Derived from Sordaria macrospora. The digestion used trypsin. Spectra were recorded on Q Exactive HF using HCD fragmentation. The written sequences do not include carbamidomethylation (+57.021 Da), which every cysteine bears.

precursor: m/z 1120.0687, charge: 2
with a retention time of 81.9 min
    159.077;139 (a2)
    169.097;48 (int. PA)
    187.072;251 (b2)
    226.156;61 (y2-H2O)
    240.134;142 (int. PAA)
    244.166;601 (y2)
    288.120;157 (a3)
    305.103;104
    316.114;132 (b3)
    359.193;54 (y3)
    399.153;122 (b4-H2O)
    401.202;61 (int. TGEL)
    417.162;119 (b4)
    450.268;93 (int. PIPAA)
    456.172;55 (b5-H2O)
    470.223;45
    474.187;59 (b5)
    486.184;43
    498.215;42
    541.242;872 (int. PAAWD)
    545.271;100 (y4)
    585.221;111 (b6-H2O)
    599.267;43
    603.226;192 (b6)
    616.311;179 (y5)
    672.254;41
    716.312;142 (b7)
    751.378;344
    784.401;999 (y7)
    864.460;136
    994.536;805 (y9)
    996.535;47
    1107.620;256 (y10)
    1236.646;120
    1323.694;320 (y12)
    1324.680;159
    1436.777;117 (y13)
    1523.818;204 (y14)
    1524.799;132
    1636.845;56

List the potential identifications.
DAETGELSLSELPIPAAWDPK
Confidence: 0.99
Competing matches: none

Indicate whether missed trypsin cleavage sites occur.
Missed sites: 0.

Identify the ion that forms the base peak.
At m/z 784.401 the ion is y7, which denotes the last 7 residues (PAAWDPK), charge 1+.

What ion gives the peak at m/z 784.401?
m/z 784.401 corresponds to y7, i.e. the last 7 residues (PAAWDPK), charge 1+.